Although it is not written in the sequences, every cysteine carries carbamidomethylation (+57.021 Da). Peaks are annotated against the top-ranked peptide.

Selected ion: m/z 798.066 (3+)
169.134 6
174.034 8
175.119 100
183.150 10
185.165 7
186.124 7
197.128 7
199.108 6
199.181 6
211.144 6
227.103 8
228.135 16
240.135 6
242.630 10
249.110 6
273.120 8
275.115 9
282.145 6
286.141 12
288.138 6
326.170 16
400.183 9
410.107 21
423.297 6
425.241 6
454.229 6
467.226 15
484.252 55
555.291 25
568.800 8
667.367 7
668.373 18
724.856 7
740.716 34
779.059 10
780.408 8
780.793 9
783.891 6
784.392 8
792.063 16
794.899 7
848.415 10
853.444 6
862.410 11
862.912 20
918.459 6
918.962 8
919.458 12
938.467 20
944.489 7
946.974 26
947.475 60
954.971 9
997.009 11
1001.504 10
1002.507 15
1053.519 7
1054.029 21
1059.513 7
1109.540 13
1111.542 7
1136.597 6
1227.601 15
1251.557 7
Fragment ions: y1 +R (175.12), y4 +PPD (484.25), y4²⁺ (242.63), y5 +A (555.29), y6 +L (668.37), y8 +FE (944.49), y9 +G (1001.50), y11 +PE[+23.9581] (1251.56), y16²⁺ (918.96), y17²⁺ +G (947.48), y18²⁺ +V (997.01), y19²⁺ +N (1054.03), y20³⁺ +L (740.72), y21³⁺ +D (779.06), b3 +GDL (286.14), b4 +N (400.18), y2-NH3 (273.12), y4-NH3 (467.23), y17-H2O²⁺ (938.47), p-H2O³⁺ (792.06), int(LP-CO) (183.15), int(LP) (211.14), int(LN) (228.14), y16²⁺ iso1 (919.46)
Best candidate: GDLNVGM[+15.9949]VLILPEGFELAPPDR plus an aluminium ion in place of three protons (+23.958 Da), site not determined - fairly confident
Protein's organism: Chlamydomonas reinhardtii
Observed mass: 2391.176 Da

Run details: Taxonomy: Chlamydomonas reinhardtii. Mildly lysed cells crosslinked with DMTMM, thylakoids purified and separated by BN-PAGE; LHL4 bands excised, re-crosslinked, in-gel digested; 180 min LC gradient, Orbitrap Exploris 480, stepped HCD, charge 3-8. Digestion protease: trypsin. Spectra were acquired on Orbitrap Exploris 480.